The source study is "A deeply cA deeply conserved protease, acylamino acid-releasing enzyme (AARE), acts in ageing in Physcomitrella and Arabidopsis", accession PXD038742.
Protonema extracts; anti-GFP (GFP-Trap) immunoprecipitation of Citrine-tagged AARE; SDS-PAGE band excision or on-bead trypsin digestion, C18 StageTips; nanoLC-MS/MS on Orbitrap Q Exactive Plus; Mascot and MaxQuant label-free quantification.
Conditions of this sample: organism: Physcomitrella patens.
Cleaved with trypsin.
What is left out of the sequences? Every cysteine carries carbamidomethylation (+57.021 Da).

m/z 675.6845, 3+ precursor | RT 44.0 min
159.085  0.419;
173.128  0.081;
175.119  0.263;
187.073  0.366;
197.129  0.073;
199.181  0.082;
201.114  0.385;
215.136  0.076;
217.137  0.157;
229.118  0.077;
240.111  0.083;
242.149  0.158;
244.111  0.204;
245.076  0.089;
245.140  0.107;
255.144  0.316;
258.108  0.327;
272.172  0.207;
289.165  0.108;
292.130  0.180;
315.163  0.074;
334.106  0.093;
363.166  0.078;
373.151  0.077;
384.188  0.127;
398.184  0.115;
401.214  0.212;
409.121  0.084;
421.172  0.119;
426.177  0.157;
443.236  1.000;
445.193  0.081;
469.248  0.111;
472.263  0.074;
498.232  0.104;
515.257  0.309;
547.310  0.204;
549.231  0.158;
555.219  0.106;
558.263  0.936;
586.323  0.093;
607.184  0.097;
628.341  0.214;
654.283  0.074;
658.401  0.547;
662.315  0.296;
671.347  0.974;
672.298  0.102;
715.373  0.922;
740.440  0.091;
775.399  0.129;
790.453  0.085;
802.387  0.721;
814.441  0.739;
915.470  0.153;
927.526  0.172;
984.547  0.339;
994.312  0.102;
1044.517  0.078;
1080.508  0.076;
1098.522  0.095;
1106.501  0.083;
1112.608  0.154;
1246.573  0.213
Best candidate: EAGWEVLQQGLVSINPER 0.98
PTMs: none | Error: -0.5 ppm | Intensity explained: 31% | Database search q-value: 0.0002 | From protein: AtTam37 zinc finger domain-containing protein (LOC112280408, A0A2K1LAM4) | Residues: 253-270 | Neutral mass: 2024.032 Da | Order not shown by the fragments: E1-G3, W4-V6, L7-Q8, P16-E17
Identified fragments: y1 +R 175.119, y3 +PE 401.214, y4 +N 515.257, y5 +I 628.341, y6 +S 715.373, y7 +V 814.441, y8 +L 927.526, y9 +G 984.547, y10 +Q 1112.608, b3 +EAG 258.108, b6 +WEV 672.298, b10 1098.522, y3-NH3 384.188, y4-NH3 498.232, b4-H2O 426.177, b5-H2O 555.219, b6-H2O 654.283, b10-H2O 1080.508, int. GWE 373.151
Probable co-eluting peptide: DAAYQIISDELMLDGNPR (3+, m/z 674.33): b2 187.073, y2 272.172, b4 421.172, y4 443.236, b5 549.231, y5 558.263, b6 662.315, y6 671.347, b7 775.399, y7 802.387, y8 915.470, y9 1044.517, b10 1106.501, y11 1246.573